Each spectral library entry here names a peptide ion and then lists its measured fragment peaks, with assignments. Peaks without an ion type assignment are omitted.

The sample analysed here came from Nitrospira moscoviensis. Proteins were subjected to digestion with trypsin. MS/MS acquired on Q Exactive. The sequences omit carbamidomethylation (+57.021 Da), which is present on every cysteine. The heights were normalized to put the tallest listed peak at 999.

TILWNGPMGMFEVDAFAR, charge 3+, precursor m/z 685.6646
155.081 65 internal-GP
158.092 127 y1-NH3
159.091 256 immonium W
175.118 493 y1
187.143 884 a2
215.103 63 internal-VD
215.138 569 b2
219.113 59 internal-AF
229.130 128 y2-NH3
246.155 181 y2
249.122 226 internal-FE-CO
272.175 83 internal-LW-CO
277.117 306 internal-FE
286.140 98 internal-VDA
300.170 62 internal-LW
328.221 125 b3
334.138 79 internal-DAF
376.195 95 y3-NH3
393.223 251 y3
464.259 999 y4
562.264 73 y5-NH3
579.285 721 y5
668.340 78 b6-NH3
678.354 692 y6
789.392 109 y7-H2O
807.395 580 y7
954.463 554 y8
1085.503 137 y9
1142.517 205 y10
Assignment confidence: very high, 99%

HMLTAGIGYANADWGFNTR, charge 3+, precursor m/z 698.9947
159.090 680 immonium W
175.118 549 y1
269.104 322 b2
364.179 230 b3-H2O
390.209 192 y3
594.295 876 y5
611.297 480 b6
780.378 831 y6
781.395 999 b8
895.401 424 y7
1080.485 420 y9
Assignment confidence: very high, 99%

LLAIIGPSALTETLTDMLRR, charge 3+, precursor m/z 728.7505
157.133 198 internal-LA-CO
171.112 55 internal-IG
175.118 402 y1
185.128 161 internal-LA
199.180 717 a2
224.101 44 internal-GPS-H2O
227.174 999 b2
242.112 56 internal-GPS
256.128 67 internal-PSA
298.211 865 b3
313.150 45 internal-GPSA
355.232 89 internal-AIIG
383.300 152 a4
411.296 152 b4
575.342 289 y4
618.323 56 y10++
674.865 54 y11++
710.385 51 y12++
753.893 47 y13++
793.422 47 y14-H2O++
802.422 374 y14++
821.926 76 y15-H2O++
822.425 122 y15-NH3++
830.932 952 y15++
878.472 46 y16-H2O++
878.971 54 y16-H2O++ M+1
887.475 708 y16++
944.017 158 y17++
979.535 399 y18++
988.528 51 y8-NH3
1005.538 52 y8
1117.557 47 y9-NH3
1218.610 107 y10-NH3
1331.685 57 y11-NH3
Assignment confidence: very high, 99%